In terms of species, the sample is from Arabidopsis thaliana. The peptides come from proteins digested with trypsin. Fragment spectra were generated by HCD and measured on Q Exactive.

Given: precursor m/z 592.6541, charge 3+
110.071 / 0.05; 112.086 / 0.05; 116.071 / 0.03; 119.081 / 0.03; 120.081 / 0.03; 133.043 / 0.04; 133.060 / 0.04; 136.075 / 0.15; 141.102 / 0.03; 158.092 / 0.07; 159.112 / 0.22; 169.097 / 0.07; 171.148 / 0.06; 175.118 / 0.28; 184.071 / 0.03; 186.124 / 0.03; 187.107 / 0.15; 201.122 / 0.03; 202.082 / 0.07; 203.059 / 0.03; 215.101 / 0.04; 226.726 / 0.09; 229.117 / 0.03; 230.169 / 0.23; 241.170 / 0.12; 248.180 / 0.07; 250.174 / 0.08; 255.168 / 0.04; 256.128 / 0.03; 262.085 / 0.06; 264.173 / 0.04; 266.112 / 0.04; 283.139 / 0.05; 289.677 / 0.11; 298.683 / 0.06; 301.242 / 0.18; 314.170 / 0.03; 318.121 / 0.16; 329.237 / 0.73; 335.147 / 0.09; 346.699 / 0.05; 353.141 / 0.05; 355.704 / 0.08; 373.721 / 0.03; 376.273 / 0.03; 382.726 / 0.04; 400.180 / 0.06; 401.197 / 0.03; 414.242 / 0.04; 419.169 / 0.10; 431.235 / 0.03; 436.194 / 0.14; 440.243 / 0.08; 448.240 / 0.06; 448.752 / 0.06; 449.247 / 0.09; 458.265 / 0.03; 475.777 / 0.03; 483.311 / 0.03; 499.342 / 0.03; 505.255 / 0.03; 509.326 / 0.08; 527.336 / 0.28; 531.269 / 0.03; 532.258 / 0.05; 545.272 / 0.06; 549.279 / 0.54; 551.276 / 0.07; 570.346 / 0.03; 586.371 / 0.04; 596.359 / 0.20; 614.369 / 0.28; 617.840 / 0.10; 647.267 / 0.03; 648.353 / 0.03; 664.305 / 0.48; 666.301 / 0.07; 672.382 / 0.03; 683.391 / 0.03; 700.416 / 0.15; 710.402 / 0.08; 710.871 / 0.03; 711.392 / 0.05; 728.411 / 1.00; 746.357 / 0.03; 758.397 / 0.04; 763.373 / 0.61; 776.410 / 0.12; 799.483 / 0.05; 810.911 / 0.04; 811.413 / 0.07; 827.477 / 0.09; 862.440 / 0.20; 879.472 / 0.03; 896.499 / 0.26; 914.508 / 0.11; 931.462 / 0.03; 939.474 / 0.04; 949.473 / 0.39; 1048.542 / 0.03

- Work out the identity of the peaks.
  175.118 [y1 +R], 335.147 [y2 +C(+57.02)], 436.194 [y3 +T], 549.279 [y4 +L], 664.305 [y5 +D], 763.373 [y6 +V], 862.440 [y7 +V], 949.473 [y8 +S], 1048.542 [y9 +V], 329.237 [b1 +(+229.16)-V], 527.336 [b3 +PT], 614.369 [b4 +S], 728.411 [b5 +N], 827.477 [b6 +V], 914.508 [b7 +S], 158.092 [y1-NH3], 318.121 [y2-NH3], 419.169 [y3-NH3], 531.269 [y4-H2O], 532.258 [y4-NH3], 931.462 [y8-H2O], 509.326 [b3-H2O], 596.359 [b4-H2O], 710.402 [b5-H2O], 896.499 [b7-H2O], 301.242 [a1], 499.342 [a3], 586.371 [a4], 700.416 [a5], 799.483 [a6], 159.112 [int VS-CO], 169.097 [int VS-H2O], 184.071 [int SN-H2O], 187.107 [int VS], 201.122 [int DL-CO], 202.082 [int SN], 215.101 [int VD], 229.117 [int DL], 262.085 [int TC(+57.02)], 314.170 [int VVD], 400.180 [int PTSN], 401.197 [int SVVD], 112.086 [Imm-R-NH3], 133.043 [Imm-C(cam)], 230.169 [tag ion]

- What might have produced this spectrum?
  1. (+229.16)-VPTSNVSVVDLTC(+57.02)R - 99%

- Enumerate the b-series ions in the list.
  b1, b3, b4, b5, b6 and b7.

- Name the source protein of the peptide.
  Glyceraldehyde-3-phosphate dehydrogenase GAPCP1, chloroplastic (GAPCP1, Q9SAJ6), residues 319 to 332; it is shared, with other genes numbering 2.

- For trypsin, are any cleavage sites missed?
  No.

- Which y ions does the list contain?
  y1, y2, y3, y4, y5, y6, y7, y8 and y9.